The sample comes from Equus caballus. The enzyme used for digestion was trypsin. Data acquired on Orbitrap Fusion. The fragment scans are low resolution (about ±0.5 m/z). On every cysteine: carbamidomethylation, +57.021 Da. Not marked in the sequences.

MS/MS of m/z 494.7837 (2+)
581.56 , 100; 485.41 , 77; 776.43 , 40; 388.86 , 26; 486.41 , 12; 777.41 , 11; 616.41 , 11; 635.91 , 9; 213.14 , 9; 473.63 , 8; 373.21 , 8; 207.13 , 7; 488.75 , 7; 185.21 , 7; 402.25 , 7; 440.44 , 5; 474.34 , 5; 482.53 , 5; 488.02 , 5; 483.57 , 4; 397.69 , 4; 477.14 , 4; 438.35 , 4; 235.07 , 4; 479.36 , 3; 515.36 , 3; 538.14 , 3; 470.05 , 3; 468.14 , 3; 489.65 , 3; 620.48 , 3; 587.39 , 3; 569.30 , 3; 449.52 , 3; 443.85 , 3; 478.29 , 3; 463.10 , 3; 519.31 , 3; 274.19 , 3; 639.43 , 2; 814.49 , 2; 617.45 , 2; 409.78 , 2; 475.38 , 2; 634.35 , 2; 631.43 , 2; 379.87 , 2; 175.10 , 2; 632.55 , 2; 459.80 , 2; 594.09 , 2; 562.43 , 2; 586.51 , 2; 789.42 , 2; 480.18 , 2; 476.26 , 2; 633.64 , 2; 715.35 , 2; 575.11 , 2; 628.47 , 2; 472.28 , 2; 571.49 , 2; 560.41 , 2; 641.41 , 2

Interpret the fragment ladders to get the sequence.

The neutral mass calculated from the precursor m/z 494.7837 and charge 2+ is 987.553 Da.

y series, C-terminal residue first, counted from water plus a proton (19.018):
y1 175.10: +156.08 = R
y2 274.19: +99.09 = V
y3 402.25: +128.06 = K/Q
y4 515.36: +113.11 = L/I
y5 616.41: +101.05 = T
y6 776.43: +160.02 = C(+57.02)
From the last y ion up to MH+: 212.13 = a gap (could be D + P, or L/I + V, in either order)

Stepping through the b ions from the N-terminus, beginning from a proton (1.007):
b2 213.14: +212.13 = a gap (could be D + P, or L/I + V, in either order)
b3 373.21: +160.07 = C(+57.02)
b4 474.34: +101.13 = T
b5 587.39: +113.05 = L/I
b6 715.35: +127.96 = K/Q
b7 814.49: +99.14 = V
Subtract the last b ion from the whole peptide (MH+, less water): 156.06 = R

These singly charged ions give only part of the sequence: [212.13]CTL(K/Q)VR. Mass does not tell L from I, so L stands for either.

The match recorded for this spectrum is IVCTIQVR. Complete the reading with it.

212.13: IV, 212.152 by calculation
Whole peptide: calculated 987.554 Da, measured 987.553.

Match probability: 0.99
Explained peaks: y(1) = 175.10, a(2) = 185.21, b(2) = 213.14, y(2) = 274.19, b(3) = 373.21, y(6) 2+ = 388.86, y(3) = 402.25, b(4) = 474.34, precursor-H2O 2+ = 485.41, y(4) = 515.36, b(5)-H2O = 569.30, b(5) = 587.39, y(5) = 616.41, y(5) isotope = 617.45, b(6) = 715.35, y(6) = 776.43, y(6) isotope = 777.41, b(7) = 814.49